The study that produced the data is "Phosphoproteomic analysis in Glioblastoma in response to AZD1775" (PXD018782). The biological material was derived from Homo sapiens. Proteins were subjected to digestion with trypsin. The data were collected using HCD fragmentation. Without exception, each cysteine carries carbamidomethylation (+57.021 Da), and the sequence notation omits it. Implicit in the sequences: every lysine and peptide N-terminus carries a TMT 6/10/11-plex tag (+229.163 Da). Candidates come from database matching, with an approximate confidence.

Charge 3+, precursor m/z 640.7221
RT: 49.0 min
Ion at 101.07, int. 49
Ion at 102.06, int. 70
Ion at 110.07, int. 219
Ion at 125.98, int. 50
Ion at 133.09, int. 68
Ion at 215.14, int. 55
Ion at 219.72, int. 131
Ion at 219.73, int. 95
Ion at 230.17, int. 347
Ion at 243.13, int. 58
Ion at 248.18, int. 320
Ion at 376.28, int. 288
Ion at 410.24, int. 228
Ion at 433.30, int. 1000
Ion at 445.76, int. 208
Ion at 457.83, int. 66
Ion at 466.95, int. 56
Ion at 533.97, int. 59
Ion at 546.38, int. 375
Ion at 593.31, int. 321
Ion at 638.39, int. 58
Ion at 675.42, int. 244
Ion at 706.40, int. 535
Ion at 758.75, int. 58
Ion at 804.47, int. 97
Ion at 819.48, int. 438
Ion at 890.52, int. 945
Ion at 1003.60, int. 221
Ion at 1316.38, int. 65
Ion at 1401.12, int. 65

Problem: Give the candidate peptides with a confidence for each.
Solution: YAELLAIIEELGK
Estimated confidence: 99%

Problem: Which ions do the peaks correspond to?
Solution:
376.28 → y1
433.30 → y2
546.38 → y3
675.42 → y4
804.47 → y5
593.31 → b3
706.40 → b4
819.48 → b5
890.52 → b6
1003.60 → b7
215.14 → int(EL-CO)
243.13 → int(EL)
102.06 → Imm-E
230.17 → whole tag

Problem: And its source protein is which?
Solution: Cyclin-dependent kinase 2-associated protein 1 (CDK2AP1, O14519), residues 63 to 75.

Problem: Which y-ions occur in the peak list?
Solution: y1, y2, y3, y4 and y5.